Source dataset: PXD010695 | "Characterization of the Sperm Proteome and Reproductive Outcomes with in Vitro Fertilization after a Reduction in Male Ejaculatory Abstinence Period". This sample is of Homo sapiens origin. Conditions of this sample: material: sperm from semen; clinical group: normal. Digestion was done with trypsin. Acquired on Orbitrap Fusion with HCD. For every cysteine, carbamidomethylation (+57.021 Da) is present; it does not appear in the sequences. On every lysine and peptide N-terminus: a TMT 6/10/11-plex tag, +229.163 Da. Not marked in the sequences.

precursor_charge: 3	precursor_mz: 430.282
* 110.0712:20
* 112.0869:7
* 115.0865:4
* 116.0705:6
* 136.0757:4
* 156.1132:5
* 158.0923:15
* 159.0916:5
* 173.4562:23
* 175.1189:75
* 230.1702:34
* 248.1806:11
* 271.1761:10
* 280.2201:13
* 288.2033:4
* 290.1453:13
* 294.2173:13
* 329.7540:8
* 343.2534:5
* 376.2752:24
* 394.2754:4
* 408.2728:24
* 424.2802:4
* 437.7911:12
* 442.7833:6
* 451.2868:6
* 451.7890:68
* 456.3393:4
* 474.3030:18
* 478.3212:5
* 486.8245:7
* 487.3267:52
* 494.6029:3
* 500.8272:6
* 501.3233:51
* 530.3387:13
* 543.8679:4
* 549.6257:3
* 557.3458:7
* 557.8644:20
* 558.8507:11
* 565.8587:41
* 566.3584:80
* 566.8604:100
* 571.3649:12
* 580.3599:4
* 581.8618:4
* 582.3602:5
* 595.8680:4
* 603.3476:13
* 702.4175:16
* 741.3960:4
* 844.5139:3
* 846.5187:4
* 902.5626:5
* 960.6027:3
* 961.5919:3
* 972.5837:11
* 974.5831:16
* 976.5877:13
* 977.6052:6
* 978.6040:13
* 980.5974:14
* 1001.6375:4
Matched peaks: 175.1189 is y1, 288.2033 is y2, 474.3030 is y4, 603.3476 is y5, 702.4175 is y6, 294.2173 is b1(2+), 408.2728 is b3(2+), 902.5626 is b4, 451.7890 is b4(2+), 1001.6375 is b5, 501.3233 is b5(2+), 557.8644 is b6(2+), 158.0923 is y1-NH3, 271.1761 is y2-NH3, 442.7833 is b4-H2O(2+), 424.2802 is precursor-H2O(3+), 112.0869 is immonium R-NH3, 230.1702 is intact tag
Candidate sequences: {"KVESVLR": "99%"}
Modifications: only the fixed ones; Matched intensity: 38%; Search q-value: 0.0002; Taxon: Homo sapiens; Neutral mass: 1287.824 Da; Residues whose order the peaks leave open: none